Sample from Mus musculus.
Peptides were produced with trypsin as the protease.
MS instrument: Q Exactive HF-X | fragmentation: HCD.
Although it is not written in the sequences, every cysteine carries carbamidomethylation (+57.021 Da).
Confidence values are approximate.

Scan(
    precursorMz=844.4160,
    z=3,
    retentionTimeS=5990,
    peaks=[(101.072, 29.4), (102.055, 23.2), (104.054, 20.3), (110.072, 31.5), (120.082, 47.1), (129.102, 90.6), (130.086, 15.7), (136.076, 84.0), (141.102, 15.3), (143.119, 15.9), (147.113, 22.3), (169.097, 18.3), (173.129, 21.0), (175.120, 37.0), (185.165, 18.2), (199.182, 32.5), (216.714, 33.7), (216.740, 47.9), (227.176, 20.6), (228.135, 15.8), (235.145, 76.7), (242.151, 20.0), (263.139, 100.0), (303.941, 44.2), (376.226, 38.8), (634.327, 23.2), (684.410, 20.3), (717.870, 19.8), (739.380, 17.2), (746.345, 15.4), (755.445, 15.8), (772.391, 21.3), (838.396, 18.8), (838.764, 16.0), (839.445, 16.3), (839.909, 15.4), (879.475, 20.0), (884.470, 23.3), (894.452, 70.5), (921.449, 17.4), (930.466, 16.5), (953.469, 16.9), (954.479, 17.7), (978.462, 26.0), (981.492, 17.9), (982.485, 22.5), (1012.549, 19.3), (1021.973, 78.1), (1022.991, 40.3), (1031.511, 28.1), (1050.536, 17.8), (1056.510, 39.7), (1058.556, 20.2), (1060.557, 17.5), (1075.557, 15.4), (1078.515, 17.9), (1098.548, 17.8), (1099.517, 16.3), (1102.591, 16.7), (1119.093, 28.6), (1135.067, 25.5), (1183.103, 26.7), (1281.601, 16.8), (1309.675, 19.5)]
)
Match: YVLLSNDNAFLSYHPYPFSQR
Probability: 0.99
Formula: C119H167N29O33; Precursor error: -0.8 ppm; Protein: Alpha-L-iduronidase (Idua, P48441); Position in protein: 333-353; Taxon: Mus musculus
Ions assigned: b(2) 263.14, immonium Y 136.08, y(17)^2 1021.97, a(2) 235.15, y(7) 894.45, immonium F 120.08, b(3) 376.23, y(1) 175.12, immonium H 110.07, immonium Q 101.07, y(8) 1031.51, y(16)^2 978.46, y(19)^2 1135.07, y(5) 634.33, y(18)^2 1078.52, y(15)^2 921.45, y(10) 1281.60